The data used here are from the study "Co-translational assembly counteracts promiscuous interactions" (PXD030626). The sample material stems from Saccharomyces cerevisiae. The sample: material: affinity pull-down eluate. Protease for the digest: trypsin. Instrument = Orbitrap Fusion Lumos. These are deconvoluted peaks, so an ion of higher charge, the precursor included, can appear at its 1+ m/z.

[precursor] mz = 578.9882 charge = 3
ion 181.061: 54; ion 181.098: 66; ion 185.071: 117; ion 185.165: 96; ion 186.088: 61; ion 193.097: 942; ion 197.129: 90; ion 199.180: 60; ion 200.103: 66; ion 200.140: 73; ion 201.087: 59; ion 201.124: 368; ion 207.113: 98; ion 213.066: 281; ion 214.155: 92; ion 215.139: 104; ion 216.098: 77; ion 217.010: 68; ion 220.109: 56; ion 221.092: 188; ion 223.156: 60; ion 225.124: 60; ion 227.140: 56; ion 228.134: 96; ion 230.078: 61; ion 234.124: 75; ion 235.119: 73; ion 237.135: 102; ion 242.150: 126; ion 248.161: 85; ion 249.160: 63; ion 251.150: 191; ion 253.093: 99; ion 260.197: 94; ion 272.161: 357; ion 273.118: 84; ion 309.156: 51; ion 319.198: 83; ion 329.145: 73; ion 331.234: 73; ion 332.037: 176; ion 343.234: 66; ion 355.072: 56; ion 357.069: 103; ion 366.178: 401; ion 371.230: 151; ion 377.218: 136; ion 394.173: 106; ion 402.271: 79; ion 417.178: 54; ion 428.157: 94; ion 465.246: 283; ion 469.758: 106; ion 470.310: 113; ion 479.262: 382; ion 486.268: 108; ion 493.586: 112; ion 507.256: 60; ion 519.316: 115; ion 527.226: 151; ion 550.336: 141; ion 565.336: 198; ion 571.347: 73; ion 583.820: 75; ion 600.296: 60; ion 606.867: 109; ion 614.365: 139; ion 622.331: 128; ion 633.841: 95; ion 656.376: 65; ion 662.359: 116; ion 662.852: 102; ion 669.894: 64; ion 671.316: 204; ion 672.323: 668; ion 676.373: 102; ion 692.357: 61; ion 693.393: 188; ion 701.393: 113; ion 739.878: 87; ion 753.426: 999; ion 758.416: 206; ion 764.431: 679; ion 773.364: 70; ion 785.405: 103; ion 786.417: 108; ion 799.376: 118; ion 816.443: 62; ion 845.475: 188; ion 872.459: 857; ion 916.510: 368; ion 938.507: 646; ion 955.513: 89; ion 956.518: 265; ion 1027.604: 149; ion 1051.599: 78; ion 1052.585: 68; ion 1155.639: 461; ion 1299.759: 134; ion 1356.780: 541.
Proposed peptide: RVTISGSGNVAQYAALK
Chance of being right: 0.99
Competing matches: none
Elemental formula: C75H127N23O24 | Theoretical neutral mass: 1733.9424 Da | Precursor error: +0.2 ppm | Matched intensity: 18% | Bond coverage: 11 of 16 | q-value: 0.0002
Peaks accounted for: b9 at 872.459, y7 at 764.431, b8 at 758.416, y5 at 565.336, y6 at 693.393, b6 at 614.365, b4 at 470.310, b7 at 701.393, b10²⁺ at 486.268, b16-NH3²⁺ at 786.417, y6-NH3 at 676.373, y2 at 260.197, y4 at 402.271, y3 at 331.234